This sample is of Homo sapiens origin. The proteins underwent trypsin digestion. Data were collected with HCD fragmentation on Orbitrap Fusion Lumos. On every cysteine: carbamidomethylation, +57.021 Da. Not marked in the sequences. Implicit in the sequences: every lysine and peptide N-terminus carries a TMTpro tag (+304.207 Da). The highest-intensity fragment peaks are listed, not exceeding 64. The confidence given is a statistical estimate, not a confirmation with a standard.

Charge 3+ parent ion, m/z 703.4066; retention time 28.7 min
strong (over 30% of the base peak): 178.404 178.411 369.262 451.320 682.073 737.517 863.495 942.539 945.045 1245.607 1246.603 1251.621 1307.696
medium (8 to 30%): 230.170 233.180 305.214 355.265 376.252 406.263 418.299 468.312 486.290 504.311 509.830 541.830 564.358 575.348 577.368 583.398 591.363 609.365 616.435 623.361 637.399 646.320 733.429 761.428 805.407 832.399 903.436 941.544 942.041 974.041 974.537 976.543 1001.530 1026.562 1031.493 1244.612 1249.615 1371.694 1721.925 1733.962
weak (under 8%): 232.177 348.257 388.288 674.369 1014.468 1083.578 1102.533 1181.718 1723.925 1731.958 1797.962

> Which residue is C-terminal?
Residue: lysine (K).

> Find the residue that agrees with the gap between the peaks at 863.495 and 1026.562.
Between the peaks lies a gap of 163.067, matching tyrosine (Y), for which the residue mass is 163.063.

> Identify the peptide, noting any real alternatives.
KPTM(ox)YPEWK 0.99

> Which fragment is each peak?
ion	m/z
y1	451.320
y2	637.399
y4	863.495
y5	1026.562
y8	1371.694
b1	737.517
b1^2+	369.262
b3^2+	468.312
b4^2+	541.830
b5^2+	623.361
y8-64	1307.696
b5-64	1181.718
parent-64^3+	682.073
whole tag	305.214

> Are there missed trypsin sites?
No, none.

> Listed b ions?
b1, b3, b4 and b5.

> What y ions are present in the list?
y1, y2, y4, y5 and y8.

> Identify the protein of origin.
Protein kinase C delta type (PRKCD, Q05655), residues 48 to 56.